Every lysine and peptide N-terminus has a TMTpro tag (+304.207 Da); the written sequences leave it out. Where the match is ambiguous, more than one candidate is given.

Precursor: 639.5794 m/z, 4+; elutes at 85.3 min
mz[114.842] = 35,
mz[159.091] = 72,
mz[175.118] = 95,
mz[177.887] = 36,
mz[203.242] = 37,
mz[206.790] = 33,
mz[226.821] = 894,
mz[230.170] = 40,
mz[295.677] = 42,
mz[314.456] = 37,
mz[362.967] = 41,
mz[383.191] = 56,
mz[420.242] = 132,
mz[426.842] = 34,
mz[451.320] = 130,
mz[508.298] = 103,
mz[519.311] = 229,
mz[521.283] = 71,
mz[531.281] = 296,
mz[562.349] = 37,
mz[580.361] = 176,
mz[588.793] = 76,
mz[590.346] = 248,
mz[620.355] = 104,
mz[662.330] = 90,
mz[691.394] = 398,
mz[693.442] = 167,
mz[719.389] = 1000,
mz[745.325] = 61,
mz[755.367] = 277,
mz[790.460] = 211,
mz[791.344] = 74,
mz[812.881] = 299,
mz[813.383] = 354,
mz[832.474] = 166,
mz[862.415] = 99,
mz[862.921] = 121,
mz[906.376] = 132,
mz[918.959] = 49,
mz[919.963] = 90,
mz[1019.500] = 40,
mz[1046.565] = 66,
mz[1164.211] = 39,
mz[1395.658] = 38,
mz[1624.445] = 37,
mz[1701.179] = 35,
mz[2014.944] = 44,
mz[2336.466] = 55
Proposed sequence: DVAELVDWFDARDPNPHVR
Match confidence: 99%
Mods: only the fixed ones; Precursor mass error: -0.2 ppm; Bond coverage: 13 of 18; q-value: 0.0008; Order not shown by the fragments: A11-D13, P14-N15, P16-V18
Peak annotations:
719.389,b4
691.394,a4
813.383,y13^2 M+1
812.881,y13^2
531.281,y9^2
755.367,y12^2
590.346,b3
519.311,b2
832.474,b5
420.242,b1
862.921,y14^2 M+1
508.298,y4
862.415,y14^2
175.118,y1
662.330,y11^2
588.793,y10^2
159.091,immonium W
1046.565,b7
918.959,b13^2
562.349,a3

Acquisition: Peptides were generated by digestion with trypsin. Instrument for these spectra: Orbitrap Fusion Lumos.